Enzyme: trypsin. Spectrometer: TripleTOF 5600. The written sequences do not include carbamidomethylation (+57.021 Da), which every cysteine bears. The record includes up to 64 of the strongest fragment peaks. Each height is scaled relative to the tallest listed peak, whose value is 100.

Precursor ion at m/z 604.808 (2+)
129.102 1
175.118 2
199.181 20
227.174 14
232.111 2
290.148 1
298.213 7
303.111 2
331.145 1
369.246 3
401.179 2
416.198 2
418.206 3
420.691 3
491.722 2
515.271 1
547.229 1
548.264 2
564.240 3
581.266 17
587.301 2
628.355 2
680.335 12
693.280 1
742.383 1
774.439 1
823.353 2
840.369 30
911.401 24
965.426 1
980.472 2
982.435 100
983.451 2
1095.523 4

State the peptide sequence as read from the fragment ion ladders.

The neutral mass of the precursor (m/z 604.808, 2+) is 1207.601 Da.

From a start of water plus a proton (19.018), the y ions read from the C-terminal end:
y1 175.118: +156.100 = R
y2 290.148: +115.030 = D
y3 418.206: +128.058 = Q
y4 581.266: +163.060 = Y
y5 680.335: +99.069 = V
y6 840.369: +160.034 = C(+57.02)
y7 911.401: +71.032 = A
y8 982.435: +71.034 = A
y9 1095.523: +113.088 = L/I
Final y -> MH+: 113.09 = L/I

b ladder as read from the N-terminus, with a proton (1.007) as the base:
b2 227.174: +226.167 = a mass that would fit L/I + L/I
b3 298.213: +71.039 = A
b4 369.246: +71.033 = A
b6 628.355: +259.109 = possibly C(+57.02) + V, or M + Q

Assigned peptide LIAACVYQDR, theoretical mass 1207.602 Da. The masses do not tell L from I, so that choice is not read from the ladders.

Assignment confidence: firm, 99%
Peak identities: 175.118 (y1); 290.148 (y2); 418.206 (y3); 581.266 (y4); 680.335 (y5); 840.369 (y6); 420.691 (y6++); 911.401 (y7); 982.435 (y8); 491.722 (y8++); 1095.523 (y9); 548.264 (y9++); 227.174 (b2); 298.213 (b3); 369.246 (b4); 628.355 (b6); 401.179 (y3-NH3); 564.240 (y4-NH3); 823.353 (y6-NH3); 965.426 (y8-NH3); 199.181 (a2); 303.111 (int AAC); 331.145 (int ACV); 416.198 (int IAAC)